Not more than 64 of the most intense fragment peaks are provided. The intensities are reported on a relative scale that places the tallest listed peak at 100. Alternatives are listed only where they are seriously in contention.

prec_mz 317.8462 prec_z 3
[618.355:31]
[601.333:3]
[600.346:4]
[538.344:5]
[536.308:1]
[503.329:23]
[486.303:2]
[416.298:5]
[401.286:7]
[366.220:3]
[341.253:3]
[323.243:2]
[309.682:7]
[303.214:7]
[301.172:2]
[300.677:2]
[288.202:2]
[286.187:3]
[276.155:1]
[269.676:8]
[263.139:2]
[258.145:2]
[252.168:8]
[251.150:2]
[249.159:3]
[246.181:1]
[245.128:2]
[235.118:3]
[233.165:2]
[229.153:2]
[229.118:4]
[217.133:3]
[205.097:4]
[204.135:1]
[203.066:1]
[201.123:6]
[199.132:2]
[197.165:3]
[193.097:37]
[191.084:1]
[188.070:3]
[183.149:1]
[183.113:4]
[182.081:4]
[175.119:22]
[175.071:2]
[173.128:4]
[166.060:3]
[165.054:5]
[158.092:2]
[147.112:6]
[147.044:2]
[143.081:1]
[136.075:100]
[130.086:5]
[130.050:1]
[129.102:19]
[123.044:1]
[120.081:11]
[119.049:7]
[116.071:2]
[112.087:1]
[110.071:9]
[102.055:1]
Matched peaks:
y1 +R: 175.119
y2 +K: 303.214
y3 +L: 416.298
y4 +S: 503.329
y4²⁺: 252.168
y5 +D: 618.355
y5²⁺: 309.682
y6²⁺ +I: 366.220
y1-NH3: 158.092
y2-NH3: 286.187
y4-NH3: 486.303
y5-H2O: 600.346
y5-NH3: 601.333
y5-H2O²⁺: 300.677
a2: 193.097
int SL-CO: 173.128
int DS-CO: 175.071
int SL-H2O: 183.113
int SL: 201.123
int DS: 203.066
int ID: 229.118
immonium R-NH3: 112.087
immonium Y: 136.075
Rank 1: GYIDSLKR
Estimated probability: 0.98
Not ruled out: none
PTMs: none
Formula: C42H70N12O13
Share of listed intensity explained: 66%
Bonds covered: 6 of 7
Species: Homo sapiens
Neutral mass: 950.517 Da
Termini: one end was not made by the enzyme

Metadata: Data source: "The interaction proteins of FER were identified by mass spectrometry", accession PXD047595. The sample comes from Arabidopsis thaliana. Experimental condition: genotype: FER-GFP transgenic; treatment: FER-GFP pull-down. The protease here was trypsin. Fragment spectra were generated by HCD and measured on Q Exactive Plus.